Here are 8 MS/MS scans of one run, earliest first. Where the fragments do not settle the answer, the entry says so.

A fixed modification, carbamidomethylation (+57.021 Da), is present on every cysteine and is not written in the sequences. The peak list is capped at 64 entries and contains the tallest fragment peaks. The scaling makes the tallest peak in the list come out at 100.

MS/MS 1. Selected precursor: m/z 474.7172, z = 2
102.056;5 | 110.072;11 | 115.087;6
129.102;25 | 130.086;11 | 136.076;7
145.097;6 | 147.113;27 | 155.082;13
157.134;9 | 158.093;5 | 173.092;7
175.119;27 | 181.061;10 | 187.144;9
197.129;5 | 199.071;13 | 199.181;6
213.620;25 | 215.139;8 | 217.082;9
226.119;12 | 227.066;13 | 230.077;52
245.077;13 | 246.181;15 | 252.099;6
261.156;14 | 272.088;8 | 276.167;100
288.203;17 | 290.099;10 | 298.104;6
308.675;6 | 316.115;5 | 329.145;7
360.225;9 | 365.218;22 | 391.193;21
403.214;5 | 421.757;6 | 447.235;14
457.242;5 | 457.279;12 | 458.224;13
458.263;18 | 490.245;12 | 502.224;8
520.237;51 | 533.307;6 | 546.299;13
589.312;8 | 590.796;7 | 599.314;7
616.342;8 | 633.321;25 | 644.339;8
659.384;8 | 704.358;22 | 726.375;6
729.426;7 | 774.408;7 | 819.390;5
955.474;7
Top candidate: EIEGEDTR
How sure: 0.70
Competing matches: EDVESQNK, probability 0.05; EIADETDR, probability 0.05
Identified fragments (best match): 102.056 (a1), 158.093 (y1-17), 175.119 (y1), 215.139 (a2), 276.167 (y2), 298.104 (int. EGE-18), 316.115 (int. EGE), 391.193 (y3), 502.224 (y4-18), 520.237 (y4), 819.390 (y7)
Probably co-isolated: ATAPQTQHVSPMR (3+, m/z 475.24): 173.092 (b2), 403.214 (y3), 490.245 (y4), 589.312 (y5), 726.375 (y6), 955.474 (y8)

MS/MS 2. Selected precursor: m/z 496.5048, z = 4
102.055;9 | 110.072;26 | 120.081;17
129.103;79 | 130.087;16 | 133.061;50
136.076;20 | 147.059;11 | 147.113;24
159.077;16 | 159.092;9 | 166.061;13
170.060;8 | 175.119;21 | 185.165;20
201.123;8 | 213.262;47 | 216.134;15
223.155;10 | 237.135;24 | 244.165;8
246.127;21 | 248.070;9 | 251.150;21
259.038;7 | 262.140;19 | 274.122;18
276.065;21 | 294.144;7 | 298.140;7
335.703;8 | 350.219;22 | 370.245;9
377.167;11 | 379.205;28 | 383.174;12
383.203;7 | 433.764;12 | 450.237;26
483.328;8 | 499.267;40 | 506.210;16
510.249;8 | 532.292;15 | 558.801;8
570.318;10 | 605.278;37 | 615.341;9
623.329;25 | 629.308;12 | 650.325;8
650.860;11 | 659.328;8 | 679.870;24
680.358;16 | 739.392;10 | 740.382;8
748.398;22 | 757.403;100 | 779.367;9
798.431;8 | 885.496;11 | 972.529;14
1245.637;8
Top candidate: DCIVHLCISKPERPMK
How sure: 0.99
Formula: C84H143N25O24S3 | From protein: cAMP-dependent protein kinase type I-beta regulatory subunit (PRKAR1B, P31321) | Residues: 33-48
Identified fragments: 102.055 (imm E), 110.072 (imm H), 129.103 (y1-18), 130.087 (y1-17), 147.113 (y1), 248.070 (a2), 276.065 (b2), 350.219 (int. IVH), 379.205 (y6^2+), 383.203 (int. PER), 499.267 (y12^3+), 510.249 (int. CIVH), 532.292 (y13^3+), 623.329 (y10^2+), 679.870 (y11^2+), 739.392 (y6-18), 740.382 (y6-17), 748.398 (y12^2+), 757.403 (y6), 885.496 (y7), 972.529 (y8), 1245.637 (y10)

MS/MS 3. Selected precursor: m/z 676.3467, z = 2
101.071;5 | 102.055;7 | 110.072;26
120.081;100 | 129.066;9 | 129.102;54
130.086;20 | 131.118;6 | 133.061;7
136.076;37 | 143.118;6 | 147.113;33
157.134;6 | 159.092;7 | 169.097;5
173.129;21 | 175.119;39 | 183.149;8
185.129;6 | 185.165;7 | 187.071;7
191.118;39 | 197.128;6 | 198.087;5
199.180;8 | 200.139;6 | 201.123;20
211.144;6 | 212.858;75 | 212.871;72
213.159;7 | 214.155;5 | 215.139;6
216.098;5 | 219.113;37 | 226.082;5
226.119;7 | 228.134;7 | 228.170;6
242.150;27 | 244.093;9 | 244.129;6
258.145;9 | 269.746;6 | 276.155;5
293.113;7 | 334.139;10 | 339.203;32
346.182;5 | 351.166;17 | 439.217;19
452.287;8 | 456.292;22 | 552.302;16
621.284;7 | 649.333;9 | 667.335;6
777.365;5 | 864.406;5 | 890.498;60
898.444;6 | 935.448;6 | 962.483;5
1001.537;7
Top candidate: unidentified

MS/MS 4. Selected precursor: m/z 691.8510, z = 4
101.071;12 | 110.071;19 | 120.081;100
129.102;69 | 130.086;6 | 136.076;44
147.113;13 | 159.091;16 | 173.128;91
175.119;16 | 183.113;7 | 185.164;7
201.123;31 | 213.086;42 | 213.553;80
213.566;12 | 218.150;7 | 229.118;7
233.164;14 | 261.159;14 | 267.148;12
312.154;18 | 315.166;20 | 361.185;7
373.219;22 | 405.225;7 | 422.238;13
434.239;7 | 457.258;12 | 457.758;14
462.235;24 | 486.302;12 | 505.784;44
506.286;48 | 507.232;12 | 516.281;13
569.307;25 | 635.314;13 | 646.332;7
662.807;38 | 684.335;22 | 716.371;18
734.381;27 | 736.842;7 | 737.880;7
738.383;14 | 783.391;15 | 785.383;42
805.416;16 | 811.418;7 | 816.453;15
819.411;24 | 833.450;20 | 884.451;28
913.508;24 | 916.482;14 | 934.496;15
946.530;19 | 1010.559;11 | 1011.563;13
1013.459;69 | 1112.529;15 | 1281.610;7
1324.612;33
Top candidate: no peptide assigned

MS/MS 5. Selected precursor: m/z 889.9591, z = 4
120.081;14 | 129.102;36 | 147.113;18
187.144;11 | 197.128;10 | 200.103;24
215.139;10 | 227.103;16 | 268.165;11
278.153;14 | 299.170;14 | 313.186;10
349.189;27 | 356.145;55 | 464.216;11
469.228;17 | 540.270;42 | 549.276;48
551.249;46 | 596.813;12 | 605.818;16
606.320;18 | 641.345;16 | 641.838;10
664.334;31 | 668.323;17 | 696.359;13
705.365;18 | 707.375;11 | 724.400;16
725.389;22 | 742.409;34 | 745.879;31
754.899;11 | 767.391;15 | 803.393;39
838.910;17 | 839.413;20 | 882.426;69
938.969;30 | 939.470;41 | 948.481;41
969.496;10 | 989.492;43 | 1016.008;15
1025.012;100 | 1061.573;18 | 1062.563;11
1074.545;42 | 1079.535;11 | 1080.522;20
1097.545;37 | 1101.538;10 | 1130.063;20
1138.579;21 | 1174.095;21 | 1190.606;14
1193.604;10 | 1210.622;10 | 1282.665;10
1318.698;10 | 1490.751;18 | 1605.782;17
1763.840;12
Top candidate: no peptide assigned

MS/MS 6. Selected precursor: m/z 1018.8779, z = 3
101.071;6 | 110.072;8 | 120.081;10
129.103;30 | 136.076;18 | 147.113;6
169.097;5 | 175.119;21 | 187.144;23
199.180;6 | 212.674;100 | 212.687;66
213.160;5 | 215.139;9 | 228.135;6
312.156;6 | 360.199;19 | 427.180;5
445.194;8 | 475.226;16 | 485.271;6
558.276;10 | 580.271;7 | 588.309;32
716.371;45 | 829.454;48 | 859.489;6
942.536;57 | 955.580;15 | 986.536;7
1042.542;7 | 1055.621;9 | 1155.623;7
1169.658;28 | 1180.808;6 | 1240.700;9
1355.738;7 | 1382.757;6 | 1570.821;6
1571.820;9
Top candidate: no reliable match

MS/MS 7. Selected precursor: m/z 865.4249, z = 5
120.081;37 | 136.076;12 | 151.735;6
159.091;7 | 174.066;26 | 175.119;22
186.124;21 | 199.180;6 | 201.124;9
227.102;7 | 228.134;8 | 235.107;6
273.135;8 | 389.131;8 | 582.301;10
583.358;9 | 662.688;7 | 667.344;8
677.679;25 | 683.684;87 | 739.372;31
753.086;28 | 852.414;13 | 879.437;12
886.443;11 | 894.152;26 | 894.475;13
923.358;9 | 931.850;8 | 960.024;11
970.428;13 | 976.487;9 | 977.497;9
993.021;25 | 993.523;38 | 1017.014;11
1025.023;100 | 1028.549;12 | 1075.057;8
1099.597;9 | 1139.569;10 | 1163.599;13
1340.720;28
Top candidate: none found

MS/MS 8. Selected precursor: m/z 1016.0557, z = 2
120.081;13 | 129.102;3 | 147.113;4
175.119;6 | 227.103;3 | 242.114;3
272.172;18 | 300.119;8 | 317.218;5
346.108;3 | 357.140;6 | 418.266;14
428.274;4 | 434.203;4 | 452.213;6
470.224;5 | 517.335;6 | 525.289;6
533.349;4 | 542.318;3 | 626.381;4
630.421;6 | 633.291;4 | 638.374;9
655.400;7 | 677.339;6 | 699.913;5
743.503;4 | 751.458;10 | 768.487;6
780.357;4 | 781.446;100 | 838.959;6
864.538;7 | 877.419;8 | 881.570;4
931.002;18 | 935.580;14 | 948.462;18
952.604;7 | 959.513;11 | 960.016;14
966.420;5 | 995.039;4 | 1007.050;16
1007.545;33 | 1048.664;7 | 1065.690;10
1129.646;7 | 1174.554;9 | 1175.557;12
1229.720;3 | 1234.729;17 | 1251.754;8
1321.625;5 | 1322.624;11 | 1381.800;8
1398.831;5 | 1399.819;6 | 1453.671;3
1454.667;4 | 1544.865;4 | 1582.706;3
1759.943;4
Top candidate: LGPSDYFGEIALLLNRPR
How sure: 0.99
Formula: C93H147N25O26
Identified fragments: 120.081 (imm F), 175.119 (y1), 242.114 (int. GPS), 272.172 (y2), 300.119 (int. PSD), 357.140 (int. GPSD), 428.274 (y3), 452.213 (b5-18), 470.224 (b5), 525.289 (y4-17), 533.349 (y9^2+), 542.318 (y4), 626.381 (y11^2+), 633.291 (b6), 638.374 (y5-17), 655.400 (y5), 699.913 (y12^2+), 751.458 (y6-17), 768.487 (y6), 780.357 (b7), 781.446 (y13^2+), 838.959 (y14^2+), 864.538 (y7-17), 881.570 (y7), 931.002 (y16^2+), 935.580 (y8-17), 952.604 (y8), 959.513 (y17^2+), 960.016 (y17^2+ M+1), 966.420 (b9), 1007.050 (precursor-18^2+), 1007.545 (precursor-17^2+), 1048.664 (y9-17), 1065.690 (y9), 1234.729 (y11-17), 1251.754 (y11), 1381.800 (y12-17), 1398.831 (y12), 1544.865 (y13-17), 1759.943 (b16)

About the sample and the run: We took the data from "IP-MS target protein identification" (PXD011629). Monoclonal antibodies were used to immunoprecipitate their target proteins from cell culture extracts, maize or zebrafish tissue lysates. The specific bands, identified by comparison with a negative antibody control on SDS-PAGE and Western blot, were excised and analysed by LC-MS/MS to identify the antigen. The sample: material: SDS-PAGE gel band of immunoprecipitate; treatment: immunoprecipitation with monoclonal antibody; extract: antibody pull-down, in-gel digest. The protein sample was treated with trypsin for digestion. The data were collected using HCD fragmentation.